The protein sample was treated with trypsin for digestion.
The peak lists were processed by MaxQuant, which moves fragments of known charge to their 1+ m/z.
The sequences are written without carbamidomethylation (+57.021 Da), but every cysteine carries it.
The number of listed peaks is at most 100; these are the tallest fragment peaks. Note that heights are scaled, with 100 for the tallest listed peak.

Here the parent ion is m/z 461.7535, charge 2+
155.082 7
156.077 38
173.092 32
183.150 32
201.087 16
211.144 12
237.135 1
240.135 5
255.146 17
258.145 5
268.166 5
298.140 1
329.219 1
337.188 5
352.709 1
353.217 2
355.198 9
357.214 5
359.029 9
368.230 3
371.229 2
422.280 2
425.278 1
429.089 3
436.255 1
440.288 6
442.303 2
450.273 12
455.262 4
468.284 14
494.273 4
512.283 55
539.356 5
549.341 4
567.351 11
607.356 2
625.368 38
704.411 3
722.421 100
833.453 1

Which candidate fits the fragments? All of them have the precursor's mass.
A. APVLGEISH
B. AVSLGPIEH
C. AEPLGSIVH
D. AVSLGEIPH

Option: C; peptide: AEPLGSIVH.

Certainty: 0.99
Matched peaks:
mz,ion
722.421,y7+
512.283,y5+
625.368,y6+
156.077,y1+
173.092,a2+
183.150,int. PL-CO
255.146,y2+
201.087,b2+
468.284,int. PLGSI
211.144,int. PL
567.351,int. PLGSIV
355.198,int. PLGS
268.166,int. PLG
258.145,int. LGS
357.214,int. GSIV
240.135,int. LGS-H2O
455.262,y4+
494.273,y5-H2O+
368.230,y3+
704.411,y7-H2O+
607.356,y6-H2O+
371.229,int. LGSI
352.709,y7-H2O++
237.135,y2-H2O+
298.140,b3+
833.453,y8-H2O+